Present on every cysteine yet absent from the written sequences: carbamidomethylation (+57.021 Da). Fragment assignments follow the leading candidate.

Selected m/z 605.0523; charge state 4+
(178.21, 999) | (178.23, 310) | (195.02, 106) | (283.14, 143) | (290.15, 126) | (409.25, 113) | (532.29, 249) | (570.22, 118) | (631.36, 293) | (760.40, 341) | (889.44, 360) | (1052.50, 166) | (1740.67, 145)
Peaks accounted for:
y2	290.15
y3	532.29
y4	631.36
y5	760.40
y6	889.44
y7	1052.50
Ranking:
1. LTGIKHELQANCYEEVK(+114.04)DR (confidence 0.90)
Formula: C102H165N31O35S; Calculated mass: 2416.1805 Da; Explained intensity: 44%; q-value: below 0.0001; Protein: Cofilin-1 (CFL1, P23528); Taxon: Homo sapiens; Neutral mass: 2416.180 Da

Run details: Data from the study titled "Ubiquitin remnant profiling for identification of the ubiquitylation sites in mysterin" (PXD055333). The sample was obtained from Homo sapiens. Recorded for this sample: strain: HEK293T; material: cells; genotype: mysterin RZ finger mutant (H4509A) overexpression; extract: K-ε-GG ubiquitin remnant peptide enrichment. The sample was digested using trypsin. Peptides were fragmented with HCD and the spectra were recorded on Orbitrap Fusion Lumos.